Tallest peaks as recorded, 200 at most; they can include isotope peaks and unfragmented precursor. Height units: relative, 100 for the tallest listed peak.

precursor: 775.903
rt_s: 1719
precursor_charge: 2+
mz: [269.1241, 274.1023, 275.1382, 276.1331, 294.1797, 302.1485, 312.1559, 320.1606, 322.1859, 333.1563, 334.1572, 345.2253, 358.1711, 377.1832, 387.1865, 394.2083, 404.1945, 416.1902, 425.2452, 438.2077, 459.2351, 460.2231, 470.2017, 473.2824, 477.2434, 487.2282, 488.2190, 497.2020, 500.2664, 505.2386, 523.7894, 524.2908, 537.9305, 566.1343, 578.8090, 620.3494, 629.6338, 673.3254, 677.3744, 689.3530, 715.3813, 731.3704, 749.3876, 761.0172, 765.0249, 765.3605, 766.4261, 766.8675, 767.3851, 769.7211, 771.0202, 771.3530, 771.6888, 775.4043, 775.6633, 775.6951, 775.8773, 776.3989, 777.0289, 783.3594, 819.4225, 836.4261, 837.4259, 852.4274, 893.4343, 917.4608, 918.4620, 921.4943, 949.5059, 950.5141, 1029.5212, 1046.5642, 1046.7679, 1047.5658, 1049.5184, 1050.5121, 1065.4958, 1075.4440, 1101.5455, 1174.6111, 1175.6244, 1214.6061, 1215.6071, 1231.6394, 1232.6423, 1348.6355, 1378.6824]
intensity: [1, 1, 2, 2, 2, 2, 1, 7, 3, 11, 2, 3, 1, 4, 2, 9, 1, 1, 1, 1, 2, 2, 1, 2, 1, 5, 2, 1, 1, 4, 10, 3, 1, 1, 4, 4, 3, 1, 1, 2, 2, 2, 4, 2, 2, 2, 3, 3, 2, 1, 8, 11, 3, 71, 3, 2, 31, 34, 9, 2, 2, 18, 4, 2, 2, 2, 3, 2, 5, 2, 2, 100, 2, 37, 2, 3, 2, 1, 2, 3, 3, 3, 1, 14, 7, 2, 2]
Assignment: TAFGQPISEFQGLR [99%]
Modifications: none
Molecular formula: C70H107N19O21
Monoisotopic mass: 1549.7889 Da
Observed mass: 1549.791 Da
Fragment ions:
- 276.13: FQ internal
- 302.15: b3-H2O
- 320.16: b3
- 333.16: FGQ internal
- 334.16: FGQ internal isotope
- 345.23: y3
- 377.18: b4
- 404.19: AFGQ internal
- 473.28: y4
- 477.24: a5
- 487.23: b5-H2O
- 488.22: b5-NH3
- 505.24: b5
- 523.79: y9 2+
- 524.29: y9 2+ isotope
- 578.81: y10-H2O 2+
- 620.35: y5
- 715.38: b7
- 731.37: y6-H2O
- 749.39: y6
- 767.39: p-NH3 2+
- 836.43: y7
- 837.43: y7 isotope
- 949.51: y8
- 950.51: y8 isotope
- 1029.52: y9-NH3
- 1046.56: y9
- 1047.57: y9 isotope
- 1174.61: y10
- 1175.62: y10 isotope
- 1214.61: y11-NH3
- 1215.61: y11-NH3 isotope
- 1231.64: y11
- 1232.64: y11 isotope

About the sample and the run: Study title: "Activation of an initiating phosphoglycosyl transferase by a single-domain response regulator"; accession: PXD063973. Sampled organism(s): Myxococcus xanthus DK 1622. Sample details: strain: DK1622 background; material: cells. Protease used: trypsin. Setup: Orbitrap Exploris 480, HCD.